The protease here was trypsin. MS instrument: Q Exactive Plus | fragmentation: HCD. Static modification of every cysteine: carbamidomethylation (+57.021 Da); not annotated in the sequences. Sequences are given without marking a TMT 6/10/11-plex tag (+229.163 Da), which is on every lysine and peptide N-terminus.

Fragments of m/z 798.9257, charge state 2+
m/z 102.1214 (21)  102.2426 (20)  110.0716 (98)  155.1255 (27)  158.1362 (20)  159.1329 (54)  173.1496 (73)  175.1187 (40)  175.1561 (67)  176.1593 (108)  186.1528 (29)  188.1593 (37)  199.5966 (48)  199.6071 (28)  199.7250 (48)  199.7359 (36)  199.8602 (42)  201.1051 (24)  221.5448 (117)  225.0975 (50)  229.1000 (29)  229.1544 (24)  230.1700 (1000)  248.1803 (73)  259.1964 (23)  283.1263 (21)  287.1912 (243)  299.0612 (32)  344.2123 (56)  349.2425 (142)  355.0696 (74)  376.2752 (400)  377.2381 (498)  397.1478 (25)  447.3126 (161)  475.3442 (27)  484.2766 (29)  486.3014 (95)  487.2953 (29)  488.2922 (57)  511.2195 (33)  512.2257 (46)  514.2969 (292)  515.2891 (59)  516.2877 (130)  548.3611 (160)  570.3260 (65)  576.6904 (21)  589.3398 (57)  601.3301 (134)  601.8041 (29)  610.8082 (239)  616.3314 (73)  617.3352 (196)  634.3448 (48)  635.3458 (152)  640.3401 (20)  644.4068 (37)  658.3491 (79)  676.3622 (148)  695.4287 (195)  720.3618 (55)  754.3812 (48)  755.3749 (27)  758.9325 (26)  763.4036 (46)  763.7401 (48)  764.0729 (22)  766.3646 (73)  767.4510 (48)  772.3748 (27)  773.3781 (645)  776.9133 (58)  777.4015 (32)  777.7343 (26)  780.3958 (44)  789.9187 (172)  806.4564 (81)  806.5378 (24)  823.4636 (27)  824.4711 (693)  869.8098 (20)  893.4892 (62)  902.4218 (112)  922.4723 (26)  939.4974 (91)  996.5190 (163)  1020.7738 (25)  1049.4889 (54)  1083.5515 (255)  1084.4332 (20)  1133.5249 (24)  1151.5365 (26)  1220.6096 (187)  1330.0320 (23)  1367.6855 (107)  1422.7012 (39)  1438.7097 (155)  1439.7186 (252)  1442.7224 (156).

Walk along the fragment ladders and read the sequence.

The precursor sits at m/z 798.9257 with charge 2+, so the neutral mass is 1595.837 Da.

y ions: C-terminus first, starting mass water plus a proton (19.018):
y1 376.2752: +357.2574 = K(+229.16)
y2 447.3126: +71.0374 = A
y3 548.3611: +101.0485 = T
y4 695.4287: +147.0676 = F
y5 824.4711: +129.0424 = E
y6 939.4974: +115.0263 = a gap consistent with D
y7 996.5190: +57.0216 = G
y8 1083.5515: +87.0325 = S
y9 1220.6096: +137.0581 = H
Gap between the last y ion and the whole peptide (MH+): 376.23 = F with the terminal +229.16

Series: b; read from: N-terminus; start: a proton (1.007):
b1 377.2381: +376.2308 = F with the terminal +229.16
b2 514.2969: +137.0588 = H
b3 601.3301: +87.0332 = S
b4 658.3491: +57.0190 = G
b5 773.3781: +115.0290 = a gap consistent with D
b6 902.4218: +129.0437 = E
b7 1049.4889: +147.0671 = F
Subtracting water and the last b ion from MH+: 529.34 = an unread stretch

These singly charged ions give only part of the sequence: FHSG[115.0290 Da]EFTAK.

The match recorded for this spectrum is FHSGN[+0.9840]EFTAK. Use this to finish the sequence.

- N[+0.9840]: calculated 115.027, observed 115.0290
The peptide's calculated mass is 1595.835 Da.

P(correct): 99%
Fragment ions: y(1) 376.2752, y(2) 447.3126, y(3) 548.3611, y(4) 695.4287, y(5) 824.4711, y(6) 939.4974, y(7) 996.5190, y(8) 1083.5515, y(9) 1220.6096, y(9)++ 610.8082, b(1) 377.2381, b(2) 514.2969, b(3) 601.3301, b(4) 658.3491, b(5) 773.3781, b(6) 902.4218, b(7) 1049.4889, y(5)-H2O 806.4564, y(6)-NH3 922.4723, y(9)-H2O++ 601.8041, b(4)-H2O 640.3401, a(1) 349.2425, a(2) 486.3014, precursor-H2O++ 789.9187, int(HS) 225.0975, int(HSGN[+0.9840]) 397.1478, imm. H 110.0716, cleaved tag 230.1700